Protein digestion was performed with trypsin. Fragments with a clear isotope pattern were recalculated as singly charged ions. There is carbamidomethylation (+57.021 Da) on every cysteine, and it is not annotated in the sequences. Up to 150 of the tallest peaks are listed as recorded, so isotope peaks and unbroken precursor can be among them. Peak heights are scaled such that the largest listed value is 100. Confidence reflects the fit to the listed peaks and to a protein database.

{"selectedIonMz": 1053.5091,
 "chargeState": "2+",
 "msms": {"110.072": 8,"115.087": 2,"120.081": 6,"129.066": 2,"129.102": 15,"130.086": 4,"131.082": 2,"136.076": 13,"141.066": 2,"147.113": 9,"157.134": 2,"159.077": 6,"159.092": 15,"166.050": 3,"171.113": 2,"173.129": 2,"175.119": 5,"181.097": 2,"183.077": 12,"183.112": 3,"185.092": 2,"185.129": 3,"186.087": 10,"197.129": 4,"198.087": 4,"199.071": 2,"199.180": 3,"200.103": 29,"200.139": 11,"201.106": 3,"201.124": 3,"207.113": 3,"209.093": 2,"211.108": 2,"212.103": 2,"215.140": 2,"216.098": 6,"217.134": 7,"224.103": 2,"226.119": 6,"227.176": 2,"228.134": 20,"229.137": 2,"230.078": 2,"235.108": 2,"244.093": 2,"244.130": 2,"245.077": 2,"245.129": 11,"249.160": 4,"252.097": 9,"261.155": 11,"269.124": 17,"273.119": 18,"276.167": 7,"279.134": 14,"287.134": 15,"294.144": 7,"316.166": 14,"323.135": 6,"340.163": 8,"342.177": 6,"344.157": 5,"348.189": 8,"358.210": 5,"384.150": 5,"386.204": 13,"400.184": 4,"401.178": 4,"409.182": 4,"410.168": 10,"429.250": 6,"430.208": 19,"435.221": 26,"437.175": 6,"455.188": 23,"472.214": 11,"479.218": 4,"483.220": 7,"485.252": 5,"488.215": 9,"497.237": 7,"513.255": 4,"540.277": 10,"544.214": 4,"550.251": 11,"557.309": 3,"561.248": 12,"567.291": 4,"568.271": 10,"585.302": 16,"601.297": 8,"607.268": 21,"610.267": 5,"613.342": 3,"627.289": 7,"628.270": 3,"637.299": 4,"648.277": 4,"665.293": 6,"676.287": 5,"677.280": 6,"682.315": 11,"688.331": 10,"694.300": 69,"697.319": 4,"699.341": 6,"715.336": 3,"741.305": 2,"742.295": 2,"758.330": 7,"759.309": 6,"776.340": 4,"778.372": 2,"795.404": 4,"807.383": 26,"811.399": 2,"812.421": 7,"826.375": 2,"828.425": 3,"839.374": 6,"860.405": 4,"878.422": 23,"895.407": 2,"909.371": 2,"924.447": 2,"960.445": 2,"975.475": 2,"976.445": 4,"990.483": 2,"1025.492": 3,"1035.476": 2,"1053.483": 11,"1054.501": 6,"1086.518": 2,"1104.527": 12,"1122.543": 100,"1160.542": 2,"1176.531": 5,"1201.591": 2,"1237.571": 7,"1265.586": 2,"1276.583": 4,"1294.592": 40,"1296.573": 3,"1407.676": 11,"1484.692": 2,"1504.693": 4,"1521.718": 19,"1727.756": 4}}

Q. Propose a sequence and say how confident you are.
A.
#1 AQSANINIGDPFAISGDSSNK	99%

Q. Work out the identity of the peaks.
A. 147.113: y1, 261.155: y2, 348.189: y3, 435.221: y4, 550.251: y5, 607.268: y6, 694.300: y7, 807.383: y8, 878.422: y9, 1025.492: y10, 1122.543: y11, 1237.571: y12, 1294.592: y13, 1407.676: y14, 1521.718: y15, 200.103: b2, 287.134: b3, 472.214: b5, 585.302: b6, 699.341: b7, 812.421: b8, 129.102: y1-H2O, 130.086: y1-NH3, 244.130: y2-NH3, 676.287: y7-H2O, 677.280: y7-NH3, 860.405: y9-H2O, 1104.527: y11-H2O, 1276.583: y13-H2O, 1504.693: y15-NH3, 183.077: b2-NH3, 269.124: b3-H2O, 340.163: b4-H2O, 455.188: b5-NH3, 567.291: b6-H2O, 568.271: b6-NH3, 682.315: b7-NH3, 795.404: b8-NH3, 557.309: a6, 131.082: int. SA-CO, 141.066: int. SA-H2O, 157.134: int. AI-CO, 159.077: int. SA, 171.113: int. IG, 173.129: int. IS-CO, 183.112: int. IS-H2O, 185.129: int. AI, 186.087: int. AN, 198.087: int. QS-H2O, 200.139: int. NI-CO, 201.124: int. IS, 216.098: int. QS, 217.134: int. PF-CO, 228.134: int. NI, 245.129: int. PF, 273.119: int. SAN, 316.166: int. PFA, 342.177: int. NIN, 386.204: int. SANI, 400.184: int. NIGD, 401.178: int. QSAN, 429.250: int. PFAI, 120.081: imm F, 201.106: b2 isotope, 229.137: int. NI isotope